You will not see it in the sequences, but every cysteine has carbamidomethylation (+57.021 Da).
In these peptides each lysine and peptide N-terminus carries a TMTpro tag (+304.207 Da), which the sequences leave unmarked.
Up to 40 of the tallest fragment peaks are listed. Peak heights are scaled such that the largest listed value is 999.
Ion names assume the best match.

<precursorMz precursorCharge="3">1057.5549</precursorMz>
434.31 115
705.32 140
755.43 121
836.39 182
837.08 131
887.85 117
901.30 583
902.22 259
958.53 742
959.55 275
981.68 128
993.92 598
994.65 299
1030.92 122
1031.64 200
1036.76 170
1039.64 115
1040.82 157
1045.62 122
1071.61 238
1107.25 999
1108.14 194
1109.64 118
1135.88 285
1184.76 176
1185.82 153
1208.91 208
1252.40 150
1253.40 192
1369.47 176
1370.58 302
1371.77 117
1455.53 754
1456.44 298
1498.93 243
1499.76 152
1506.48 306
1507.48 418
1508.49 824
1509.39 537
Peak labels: 705.32 (y7) | 958.53 (y10) | 1071.61 (y11) | 1184.76 (y12) | 1370.58 (y14) | 1030.92 (y17 2+) | 1208.91 (y20 2+) | 1252.40 (y21 2+) | 1369.47 (y23 2+) | 434.31 (b1) | 755.43 (b4) | 981.68 (b6) | 836.39 (b9 2+) | 993.92 (b12 2+) | 1107.25 (b14 2+) | 1135.88 (b15 2+) | 1455.53 (b22 2+) | 1498.93 (b23 2+) | 1253.40 (b18-H2O 2+) | 901.30 (y9 or b10 2+) | 959.55 (y10 13C) | 1185.82 (y12 13C) | 1371.77 (y14 13C)
Match: ESFSPEEKEEGELIGPVGTGLDSR (secure)
Modifications: only the fixed ones; Formula: C125[13C]14H222N30[15N]4O49; Share of listed intensity explained: 61%; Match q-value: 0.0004; Source protein: Protein AHNAK2 (AHNAK2, Q8IVF2); Taxon: Homo sapiens; Observed mass: 3169.643 Da; Order taken from the database: S2-F3, P5-E6, K8-E9, G11-E12, P16-V17, G18-D22

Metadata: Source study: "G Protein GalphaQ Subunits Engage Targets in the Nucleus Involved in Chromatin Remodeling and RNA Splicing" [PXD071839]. Sample source (organism): Homo sapiens. The sample: strain: HEK293A; material: cells; extract: streptavidin pulldown of biotinylated proteins; multiplexed conditions: Galphaq(Q209L)-TurboID, Galphaq(wild type)-TurboID, TurboID-CaaX control. Enzymatic digestion was performed using trypsin. Peptides were fragmented with CID and the spectra were recorded on Orbitrap Fusion. Expect fragment mass errors of up to 0.5 m/z.